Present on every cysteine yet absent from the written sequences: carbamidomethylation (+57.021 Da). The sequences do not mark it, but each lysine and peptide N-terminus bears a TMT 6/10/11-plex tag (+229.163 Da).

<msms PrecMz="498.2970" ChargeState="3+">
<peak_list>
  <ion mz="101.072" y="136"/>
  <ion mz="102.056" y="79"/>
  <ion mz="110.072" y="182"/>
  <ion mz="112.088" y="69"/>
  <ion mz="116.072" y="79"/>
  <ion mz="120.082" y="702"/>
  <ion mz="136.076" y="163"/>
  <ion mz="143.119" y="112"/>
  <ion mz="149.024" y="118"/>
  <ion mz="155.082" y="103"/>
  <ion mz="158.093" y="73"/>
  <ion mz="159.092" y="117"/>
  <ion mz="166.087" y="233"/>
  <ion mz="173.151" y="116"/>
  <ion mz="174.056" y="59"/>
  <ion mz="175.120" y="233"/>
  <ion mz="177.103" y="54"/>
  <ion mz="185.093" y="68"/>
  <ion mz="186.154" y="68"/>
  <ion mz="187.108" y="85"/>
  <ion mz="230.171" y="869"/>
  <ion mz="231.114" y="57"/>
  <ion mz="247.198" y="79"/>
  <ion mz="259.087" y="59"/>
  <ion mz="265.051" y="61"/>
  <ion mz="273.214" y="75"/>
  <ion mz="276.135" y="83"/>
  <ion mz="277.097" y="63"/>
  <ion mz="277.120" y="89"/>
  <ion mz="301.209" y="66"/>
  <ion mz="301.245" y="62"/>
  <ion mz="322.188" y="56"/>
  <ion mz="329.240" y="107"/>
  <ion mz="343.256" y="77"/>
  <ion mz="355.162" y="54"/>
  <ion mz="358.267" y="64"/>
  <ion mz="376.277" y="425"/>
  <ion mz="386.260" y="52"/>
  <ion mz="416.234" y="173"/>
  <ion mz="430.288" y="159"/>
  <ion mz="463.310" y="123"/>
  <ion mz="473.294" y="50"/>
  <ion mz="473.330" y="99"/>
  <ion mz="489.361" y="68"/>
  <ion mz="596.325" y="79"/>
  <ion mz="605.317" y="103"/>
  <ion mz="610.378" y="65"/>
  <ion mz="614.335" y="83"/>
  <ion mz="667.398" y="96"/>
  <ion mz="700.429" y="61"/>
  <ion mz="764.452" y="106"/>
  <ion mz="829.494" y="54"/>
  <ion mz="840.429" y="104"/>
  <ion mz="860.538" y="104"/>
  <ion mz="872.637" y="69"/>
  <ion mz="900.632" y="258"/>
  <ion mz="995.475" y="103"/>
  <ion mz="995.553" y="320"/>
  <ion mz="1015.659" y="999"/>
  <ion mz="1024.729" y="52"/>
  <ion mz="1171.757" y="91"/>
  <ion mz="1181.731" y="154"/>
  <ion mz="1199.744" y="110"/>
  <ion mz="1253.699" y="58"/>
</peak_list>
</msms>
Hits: {"VTLKDPSQF": "99%"}
Mods: only the fixed ones; Chemical formula: C63[13C]8H115N13[15N]2O19; Theoretical neutral mass: 1491.8703 Da; Precursor error: -0.7 ppm; Cleavages seen: 6 of 8; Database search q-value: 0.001; From protein: Aerobic-type carbon monoxide dehydrogenase homolog, large subunit (coxL2, Q0KDS2); Protein positions: 204-212; Neutral mass: 1491.869 Da
Assigned peaks:
y1+: 166.087
b1+: 329.240
b2+: 430.288
b4+: 900.632
b5+: 1015.659
b7+: 1199.744
y2-H2O+: 276.135
y2-NH3+: 277.120
b7-H2O+: 1181.731
a1+: 301.245
a4+: 872.637
a7+: 1171.757
imm(Q): 101.072
imm(F): 120.082
tag ion: 230.171

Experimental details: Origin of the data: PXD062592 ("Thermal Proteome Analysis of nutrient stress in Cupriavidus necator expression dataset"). In terms of species, the sample is from Cupriavidus necator H16. The sample was digested using trypsin. Run on Q Exactive. The software merged each recognised isotope cluster into one peak at charge 1.